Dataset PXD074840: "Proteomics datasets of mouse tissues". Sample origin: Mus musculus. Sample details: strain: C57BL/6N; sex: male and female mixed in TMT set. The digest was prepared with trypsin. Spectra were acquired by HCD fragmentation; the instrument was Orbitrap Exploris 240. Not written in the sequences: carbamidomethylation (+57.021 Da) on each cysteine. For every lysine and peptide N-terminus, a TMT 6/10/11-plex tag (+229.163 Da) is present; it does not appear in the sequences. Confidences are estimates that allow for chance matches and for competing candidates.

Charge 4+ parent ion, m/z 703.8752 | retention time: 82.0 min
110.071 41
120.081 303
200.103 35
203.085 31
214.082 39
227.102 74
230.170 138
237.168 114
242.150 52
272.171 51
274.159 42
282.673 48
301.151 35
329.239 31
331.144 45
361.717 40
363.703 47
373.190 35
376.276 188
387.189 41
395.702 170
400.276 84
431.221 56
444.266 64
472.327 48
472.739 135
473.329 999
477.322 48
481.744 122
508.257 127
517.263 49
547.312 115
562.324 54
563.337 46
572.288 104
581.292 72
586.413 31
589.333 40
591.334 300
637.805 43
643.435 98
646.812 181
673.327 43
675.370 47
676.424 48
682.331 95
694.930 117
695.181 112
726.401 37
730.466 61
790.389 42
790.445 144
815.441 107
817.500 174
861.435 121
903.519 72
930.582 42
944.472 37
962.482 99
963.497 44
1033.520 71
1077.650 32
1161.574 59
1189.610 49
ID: VAM(+15.99)QDATAQMAMLQFISSGLPK
Confidence: very high, 99%
Alternatives: -
PTMs: oxidation on M3
Formula: C117[13C]8H208N28[15N]2O36S3
Precursor error: -0.8 ppm
Intensity explained: 52%
Bond coverage: 17 of 21
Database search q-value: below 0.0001
Protein: Aconitate hydratase, mitochondrial (Aco2, Q99KI0)
Protein positions: 96-117
Order not fixed by the main ion series: M10-Q14
Assigned peaks: 120.081 = immonium F, 200.103 = internal-AQ, 203.085 = internal-MA, 230.170 = cleaved tag, 237.168 = y2(2+), 242.150 = internal-LQ, 301.151 = internal-TAQ, 329.239 = b1, 331.144 = internal-AQM, 373.190 = internal-MLQ, 376.276 = y1, 400.276 = b2, 473.329 = y2, 547.312 = b3, 586.413 = y3, 643.435 = y4, 675.370 = b4, 726.401 = b5-64, 730.466 = y5, 790.389 = b5, 817.500 = y6, 861.435 = b6, 930.582 = y7, 944.472 = b7-18, 962.482 = b7, 1033.520 = b8, 1077.650 = y8, 1161.574 = b9